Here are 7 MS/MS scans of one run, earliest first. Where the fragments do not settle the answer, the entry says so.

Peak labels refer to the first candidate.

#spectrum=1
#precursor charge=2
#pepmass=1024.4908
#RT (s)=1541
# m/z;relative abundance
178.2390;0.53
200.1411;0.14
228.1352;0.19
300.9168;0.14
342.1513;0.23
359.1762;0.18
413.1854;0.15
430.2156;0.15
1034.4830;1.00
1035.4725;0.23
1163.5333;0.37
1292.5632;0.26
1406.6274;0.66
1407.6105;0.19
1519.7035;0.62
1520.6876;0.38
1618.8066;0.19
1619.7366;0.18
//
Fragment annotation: 1034.4830 (y10), 1163.5333 (y11 +E), 1292.5632 (y12 +Q(deam)), 1406.6274 (y13 +N), 1519.7035 (y14 +L), 228.1352 (b2 +QV), 359.1762 (b3 +M), 430.2156 (b4 +A), 342.1513 (b3-17), 413.1854 (b4-17), 200.1411 (a2)
Assignment: QVMAVLNQ(deam)EPSSSSQSQAR - likely; or QVMAVLN(deam)QEPSSSSQSQAR - unlikely
The fragments leave the site open.
Observed mass: 2046.967 Da

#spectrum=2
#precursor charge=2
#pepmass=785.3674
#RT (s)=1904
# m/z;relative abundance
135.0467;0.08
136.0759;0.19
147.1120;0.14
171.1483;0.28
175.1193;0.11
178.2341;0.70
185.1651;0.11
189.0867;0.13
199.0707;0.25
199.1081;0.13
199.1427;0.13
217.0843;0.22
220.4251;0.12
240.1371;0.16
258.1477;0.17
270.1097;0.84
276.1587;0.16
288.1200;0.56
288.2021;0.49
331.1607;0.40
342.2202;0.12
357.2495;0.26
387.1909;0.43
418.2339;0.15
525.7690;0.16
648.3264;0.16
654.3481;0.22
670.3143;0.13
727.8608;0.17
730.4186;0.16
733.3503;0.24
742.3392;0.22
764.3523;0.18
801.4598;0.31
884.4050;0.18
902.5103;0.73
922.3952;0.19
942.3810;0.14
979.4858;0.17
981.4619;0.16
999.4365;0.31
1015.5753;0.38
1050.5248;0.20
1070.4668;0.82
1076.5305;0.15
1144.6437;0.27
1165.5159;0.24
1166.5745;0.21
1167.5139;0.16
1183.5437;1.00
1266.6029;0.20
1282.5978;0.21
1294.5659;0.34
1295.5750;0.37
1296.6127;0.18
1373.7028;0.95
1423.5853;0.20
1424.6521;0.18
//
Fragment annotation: 147.1120 (y1 +K), 276.1587 (y2 +E), 648.3264 (y6), 884.4050 (y8 +VD(na)), 999.4365 (y9 +D), 1070.4668 (y10 +A), 1183.5437 (y11 +L), 1282.5978 (y12 +V), 727.8608 (y14^2 +TA), 217.0843 (b2 +DT), 288.1200 (b3 +A), 387.1909 (b4 +V), 922.3952 (b9), 1165.5159 (b12 +ATA), 1294.5659 (b13 +E), 258.1477 (y2-18), 199.0707 (b2-18), 270.1097 (b3-18), 189.0867 (a2), 1295.5750 (b13 13C)
Assignment: DTAVLADVDATAEEK, carrying a sodium ion in place of a proton (+21.982 Da) at an undetermined site - probable
Observed mass: 1568.720 Da

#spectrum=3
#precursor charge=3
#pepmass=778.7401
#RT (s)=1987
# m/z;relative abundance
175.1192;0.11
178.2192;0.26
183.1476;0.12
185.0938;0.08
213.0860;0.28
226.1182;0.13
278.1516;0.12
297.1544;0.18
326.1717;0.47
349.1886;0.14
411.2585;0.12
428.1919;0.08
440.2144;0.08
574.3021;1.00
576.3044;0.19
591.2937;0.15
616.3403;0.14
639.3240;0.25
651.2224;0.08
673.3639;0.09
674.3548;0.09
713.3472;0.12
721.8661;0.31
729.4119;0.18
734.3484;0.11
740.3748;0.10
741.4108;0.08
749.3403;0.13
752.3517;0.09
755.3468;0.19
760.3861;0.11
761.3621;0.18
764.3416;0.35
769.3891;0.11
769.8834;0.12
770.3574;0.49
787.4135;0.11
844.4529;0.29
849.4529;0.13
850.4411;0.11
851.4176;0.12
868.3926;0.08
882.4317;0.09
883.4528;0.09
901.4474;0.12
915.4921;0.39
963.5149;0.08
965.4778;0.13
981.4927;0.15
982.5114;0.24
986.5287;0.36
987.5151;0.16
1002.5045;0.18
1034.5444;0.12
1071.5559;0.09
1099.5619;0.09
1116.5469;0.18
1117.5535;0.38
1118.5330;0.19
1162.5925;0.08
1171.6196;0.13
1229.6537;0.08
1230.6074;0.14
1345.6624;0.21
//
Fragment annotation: 175.1192 (y1 +R), 616.3403 (y5), 729.4119 (y6 +I), 844.4529 (y7 +D), 915.4921 (y8 +A), 986.5287 (y9 +A), 1171.6196 (y11 +GQ), 639.3240 (b5), 849.4529 (b7 +PL), 963.5149 (b9 +GG), 1034.5444 (b10 +A), 1162.5925 (b11 +Q), 674.3548 (b13^2 +GQ), 734.3484 (y15-17^2), 850.4411 (b17-18^2), 1071.5559 (b21-17^2)
Assignment: IM(ox)IHQPLGGAQGQAADIEIQAR with an M+1 precursor - confident
Modified residues: oxidation on M2 | Elemental formula: C99H165N31O32S | Observed mass: 2333.198 Da (M+1 peak)

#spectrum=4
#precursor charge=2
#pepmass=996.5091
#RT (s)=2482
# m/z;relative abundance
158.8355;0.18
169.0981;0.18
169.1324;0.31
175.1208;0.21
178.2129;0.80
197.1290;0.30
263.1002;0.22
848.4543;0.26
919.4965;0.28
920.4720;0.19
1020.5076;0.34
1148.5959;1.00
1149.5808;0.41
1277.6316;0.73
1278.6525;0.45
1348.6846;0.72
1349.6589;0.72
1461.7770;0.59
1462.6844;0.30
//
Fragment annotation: 175.1208 (y1 +R), 848.4543 (y8), 919.4965 (y9 +A), 1148.5959 (y12 +GAT), 1277.6316 (y13 +E), 1348.6846 (y14 +A), 1461.7770 (y15 +L), 263.1002 (b2 +FD), 169.0981 (int. AP), 197.1290 (int. PV)
Assignment: FDAPVLAEGATAGTETSVVR with an M+1 precursor - probable
Modified residues: none | Elemental formula: C86H139N23O31 | Observed mass: 1991.004 Da (M+1 peak)

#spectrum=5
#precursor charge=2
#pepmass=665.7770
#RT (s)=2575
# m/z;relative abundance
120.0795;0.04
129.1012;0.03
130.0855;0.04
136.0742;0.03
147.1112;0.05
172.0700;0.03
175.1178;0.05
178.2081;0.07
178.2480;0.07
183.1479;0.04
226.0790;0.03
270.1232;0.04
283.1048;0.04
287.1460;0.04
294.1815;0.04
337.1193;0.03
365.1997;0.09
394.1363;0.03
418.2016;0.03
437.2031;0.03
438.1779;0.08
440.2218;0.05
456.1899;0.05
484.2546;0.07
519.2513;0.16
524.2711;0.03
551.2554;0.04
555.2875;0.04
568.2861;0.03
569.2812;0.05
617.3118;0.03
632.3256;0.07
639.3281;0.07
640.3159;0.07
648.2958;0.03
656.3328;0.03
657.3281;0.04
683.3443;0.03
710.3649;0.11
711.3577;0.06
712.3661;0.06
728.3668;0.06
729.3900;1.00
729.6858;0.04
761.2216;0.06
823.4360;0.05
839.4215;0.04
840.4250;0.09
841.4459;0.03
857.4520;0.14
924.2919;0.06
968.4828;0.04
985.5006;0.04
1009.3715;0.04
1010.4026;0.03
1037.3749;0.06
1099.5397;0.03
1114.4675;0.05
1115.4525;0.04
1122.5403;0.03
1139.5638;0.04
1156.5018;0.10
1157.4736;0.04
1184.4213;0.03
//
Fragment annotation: 147.1112 (y1 +K), 294.1815 (y2 +F), 1114.4675 (y8), 761.2216 (b6), 924.2919 (b7 +Y), 1037.3749 (b8 +L), 1184.4213 (b9 +F), 129.1012 (y1-18), 130.0855 (y1-17), 1009.3715 (a8), 120.0795 (imm(F)), 136.0742 (imm(Y))
Assignment: TDDEYDYLFK with a sodium ion in place of a proton (+21.982 Da) (unlocalised) - possible
Observed mass: 1329.539 Da

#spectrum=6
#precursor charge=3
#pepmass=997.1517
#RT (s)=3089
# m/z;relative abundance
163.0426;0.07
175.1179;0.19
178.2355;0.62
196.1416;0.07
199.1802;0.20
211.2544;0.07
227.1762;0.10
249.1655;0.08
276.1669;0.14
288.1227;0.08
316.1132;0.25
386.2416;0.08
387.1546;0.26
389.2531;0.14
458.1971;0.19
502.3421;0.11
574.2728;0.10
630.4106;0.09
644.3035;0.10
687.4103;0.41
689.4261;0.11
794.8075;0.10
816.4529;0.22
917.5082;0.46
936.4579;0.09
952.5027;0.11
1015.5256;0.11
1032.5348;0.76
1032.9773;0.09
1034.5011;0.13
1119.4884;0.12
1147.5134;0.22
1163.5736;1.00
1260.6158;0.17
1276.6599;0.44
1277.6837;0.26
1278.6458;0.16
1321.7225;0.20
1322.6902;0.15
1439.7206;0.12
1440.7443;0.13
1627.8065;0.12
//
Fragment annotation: 175.1179 (y1 +R), 276.1669 (y2 +T), 389.2531 (y3 +I), 502.3421 (y4 +I), 687.4103 (y6 +GQ), 816.4529 (y7 +E), 917.5082 (y8 +T), 1032.5348 (y9 +D), 1163.5736 (y10 +M), 1276.6599 (y11 +L), 1439.7206 (y12 +Y), 1627.8065 (y14 +GM), 227.1762 (b2 +IL), 1147.5134 (b11), 574.2728 (b11^2), 1260.6158 (b12 +I), 1015.5256 (y9-17), 199.1802 (a2)
Assignment: ILDASM(ox)ADKGEITGMYLMDTEGQIITR with an M+1 precursor - confident
Modified residues: oxidation on M6 | Elemental formula: C126H210N32O45S3 | Observed mass: 2988.433 Da (M+1 peak)

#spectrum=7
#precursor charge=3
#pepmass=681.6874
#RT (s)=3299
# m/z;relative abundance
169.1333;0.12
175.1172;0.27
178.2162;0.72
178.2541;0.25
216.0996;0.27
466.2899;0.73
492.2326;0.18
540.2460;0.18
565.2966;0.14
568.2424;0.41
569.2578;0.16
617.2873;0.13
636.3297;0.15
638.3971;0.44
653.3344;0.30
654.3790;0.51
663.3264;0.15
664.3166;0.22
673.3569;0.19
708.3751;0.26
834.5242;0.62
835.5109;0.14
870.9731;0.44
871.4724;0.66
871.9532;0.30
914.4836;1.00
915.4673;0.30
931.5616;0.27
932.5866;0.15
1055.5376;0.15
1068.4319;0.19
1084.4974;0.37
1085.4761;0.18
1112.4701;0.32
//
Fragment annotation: 175.1172 (y1 +R), 638.3971 (y6), 834.5242 (y8 +PV), 931.5616 (y9 +P), 466.2899 (y9^2), 870.9731 (y16^2), 914.4836 (y17^2 +S), 216.0996 (b2 +SQ), 1112.4701 (b10), 871.4724 (y16^2 13C)
Assignment: SQSPIDVMMTPPVGPLPVR, carrying a sodium ion in place of a proton (+21.982 Da) at an undetermined site - possible
Observed mass: 2042.040 Da

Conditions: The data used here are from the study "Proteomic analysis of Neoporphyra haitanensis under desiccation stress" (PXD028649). Sample source (organism): Pyropia haitanensis. Recorded for this sample: material: thalli; treatment: desiccation to 5% relative water content. Proteolysis: trypsin. The instrument in this experiment was Orbitrap Fusion Lumos; ions were fragmented by HCD.